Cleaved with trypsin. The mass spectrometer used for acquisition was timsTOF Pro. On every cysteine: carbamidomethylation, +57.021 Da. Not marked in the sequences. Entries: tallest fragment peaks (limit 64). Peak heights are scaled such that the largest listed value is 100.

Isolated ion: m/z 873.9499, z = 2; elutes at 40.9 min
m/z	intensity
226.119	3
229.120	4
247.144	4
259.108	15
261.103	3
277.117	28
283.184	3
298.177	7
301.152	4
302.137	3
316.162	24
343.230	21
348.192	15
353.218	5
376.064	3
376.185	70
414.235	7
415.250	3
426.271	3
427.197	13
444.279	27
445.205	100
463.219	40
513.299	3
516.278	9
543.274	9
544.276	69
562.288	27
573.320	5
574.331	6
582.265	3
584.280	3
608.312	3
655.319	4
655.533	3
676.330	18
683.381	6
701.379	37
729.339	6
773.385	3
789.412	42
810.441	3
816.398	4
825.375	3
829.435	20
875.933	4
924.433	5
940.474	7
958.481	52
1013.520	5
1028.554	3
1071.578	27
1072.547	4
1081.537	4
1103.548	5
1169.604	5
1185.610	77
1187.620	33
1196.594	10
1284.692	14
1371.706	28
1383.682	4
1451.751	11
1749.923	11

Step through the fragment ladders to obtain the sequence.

For the precursor at m/z 873.9499 in charge state 2+, the neutral mass is 1745.885 Da.

y series, C-terminal residue first, counted from water plus a proton (19.018):
y(n) 343.230: +324.212 = a gap of unknown composition
y(n) 444.279: +101.049 = T
y(n) 573.320: +129.041 = E
y(n) 701.379: +128.059 = tentatively Q, or A + G, order unknown
y(n) 829.435: +128.056 = Q
y(n) 958.481: +129.046 = E
y(n) 1071.578: +113.097 = L/I
y(n) 1185.610: +114.032 = N
y(n) 1284.692: +99.082 = V
y(n) 1371.706: +87.014 = S
Gap between the last y ion and the whole peptide (MH+): 375.19 = a gap of unknown composition

We read the b series from the N-terminus, starting from a proton (1.007):
b2 277.117: +276.110 = tentatively E + F, order unknown
b3 376.185: +99.068 = V
b4 463.219: +87.034 = S
b5 562.288: +99.069 = V
b6 676.330: +114.042 = N
b7 789.412: +113.082 = L/I
b(n) 1103.548: +314.136 = tentatively Q + W, order unknown

Between the cleavages of b 1103.548 and y 701.379, by the precursor mass: 57.03 = G
Between the cleavages of b 1103.548 and y 573.320, by the precursor mass: 71.03 = A

From these steps alone: (276.110 Da)VSVNLEQGAET(324.212 Da). L is written for L/I.

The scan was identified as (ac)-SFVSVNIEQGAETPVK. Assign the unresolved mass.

(ac)-SF weighs 276.111, for the gap of 276.110.
PVK weighs 324.216, for the gap of 324.212.
The peptide's calculated mass is 1745.884 Da.

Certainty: secure, 99%
Annotated peaks:
247.144  internal FV
259.108  b2-H2O
277.117  b2
298.177  internal TPV
301.152  internal SVN
343.230  y3
348.192  a3
376.185  b3
414.235  internal SVNI
426.271  y4-H2O
444.279  y4
445.205  b4-H2O
463.219  b4
544.276  b5-H2O
562.288  b5
573.320  y5
676.330  b6
683.381  y7-H2O
701.379  y7
789.412  b7
829.435  y8
940.474  y9-H2O
958.481  y9
1071.578  y10
1103.548  b10
1185.610  y11
1284.692  y12
1371.706  y13